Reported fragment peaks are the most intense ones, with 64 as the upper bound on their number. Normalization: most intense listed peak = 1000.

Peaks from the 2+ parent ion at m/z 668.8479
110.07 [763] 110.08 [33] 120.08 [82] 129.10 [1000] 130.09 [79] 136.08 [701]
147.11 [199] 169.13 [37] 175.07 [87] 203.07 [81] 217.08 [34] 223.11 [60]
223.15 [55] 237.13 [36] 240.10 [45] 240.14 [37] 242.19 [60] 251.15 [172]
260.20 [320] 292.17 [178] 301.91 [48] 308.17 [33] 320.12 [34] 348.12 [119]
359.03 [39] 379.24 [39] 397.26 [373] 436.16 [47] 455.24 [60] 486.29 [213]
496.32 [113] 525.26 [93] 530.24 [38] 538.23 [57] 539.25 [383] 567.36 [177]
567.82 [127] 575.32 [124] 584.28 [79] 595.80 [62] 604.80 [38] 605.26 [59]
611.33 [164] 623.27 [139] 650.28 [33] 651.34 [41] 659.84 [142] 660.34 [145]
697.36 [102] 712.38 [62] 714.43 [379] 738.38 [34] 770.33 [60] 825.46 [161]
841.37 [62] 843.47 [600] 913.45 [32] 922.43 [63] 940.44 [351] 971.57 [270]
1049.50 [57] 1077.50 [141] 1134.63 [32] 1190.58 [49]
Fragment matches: y1 +K (147.11); y2 +L (260.20); y3 +H (397.26); y4 +V (496.32); y5 +A (567.36); y6 +F (714.43); y7 +E (843.47); y8 +K (971.57); y8^2 (486.29); y9 +Y (1134.63); y9^2 (567.82); y10^2 +S (611.33); b2 +DS (203.07); b5 +YKE (623.27); b6 +F (770.33); b7 +A (841.37); b8 +V (940.44); b9 +H (1077.50); b9^2 (539.25); b10 +L (1190.58); b10^2 (595.80); y1-18 (129.10); y1-17 (130.09); y2-18 (242.19); y3-18 (379.24); y7-18 (825.46); b3-18 (348.12); b5-18 (605.26); b8-18 (922.43); b9-18^2 (530.24); a2 (175.07); a9 (1049.50); parent-18^2 (659.84); parent-17^2 (660.34); int HL-28 (223.15); int VH (237.13); int HL (251.15); int YK (292.17); int AVH (308.17); int FAVH (455.24); Imm-H (110.07); Imm-F (120.08); Imm-Y (136.08)
Putative peptide: DSYKEFAVHLK
Estimated confidence: confident, 99%
Alternative assignments: -
Modified residues: none
Elemental formula: C62H93N15O18
Monoisotopic mass: 1335.6823 Da
Explained intensity: 88%
Backbone bonds with an ion: 10 of 10
Organism: Mus musculus
Neutral mass: 1335.681 Da

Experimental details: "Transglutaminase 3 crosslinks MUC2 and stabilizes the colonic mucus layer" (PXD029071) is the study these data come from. Organism: Mus musculus. The sample: strain: C57BL/6N; material: colonic mucus, MUC2 gel band; genotype: wild type. The proteins underwent trypsin digestion. Data were collected with HCD fragmentation on Q Exactive HF.